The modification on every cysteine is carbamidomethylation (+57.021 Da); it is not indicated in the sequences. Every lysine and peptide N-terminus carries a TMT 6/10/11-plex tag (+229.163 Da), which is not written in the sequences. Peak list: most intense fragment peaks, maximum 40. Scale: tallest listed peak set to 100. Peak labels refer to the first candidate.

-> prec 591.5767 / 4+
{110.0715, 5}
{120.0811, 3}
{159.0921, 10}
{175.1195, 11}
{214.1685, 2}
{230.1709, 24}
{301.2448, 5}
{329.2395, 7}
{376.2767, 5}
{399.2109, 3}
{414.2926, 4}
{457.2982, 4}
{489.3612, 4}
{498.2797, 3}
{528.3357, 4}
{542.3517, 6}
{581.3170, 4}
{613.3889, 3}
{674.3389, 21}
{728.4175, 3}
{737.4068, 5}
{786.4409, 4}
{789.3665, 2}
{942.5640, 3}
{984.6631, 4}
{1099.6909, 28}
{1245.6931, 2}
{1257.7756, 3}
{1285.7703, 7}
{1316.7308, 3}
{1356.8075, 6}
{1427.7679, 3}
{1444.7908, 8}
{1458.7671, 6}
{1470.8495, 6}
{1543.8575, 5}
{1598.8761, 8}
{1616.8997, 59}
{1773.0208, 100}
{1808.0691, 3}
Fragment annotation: 376.2767 y1, 489.3612 y2, 110.0715 imm. H, 230.1709 cleaved tag
Putative peptide: MCELMKQQETHLK 0.60
Observed mass: 2362.278 Da

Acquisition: Species sampled: Homo sapiens. Recorded for this sample: strain: iPSC line with NKX2-1 GFP and SFTPC tdTomato reporters; material: iPSC-derived alveolar epithelial type 2 cells; genotype: doxycycline-inducible KRAS G12D in AAVS1; extract: whole proteome; tmt mix: doxycycline vs vehicle. Enzyme used for proteolysis: trypsin. Acquisition was done on Q Exactive HF-X. The peak lists were processed by MaxQuant, which moves fragments of known charge to their 1+ m/z.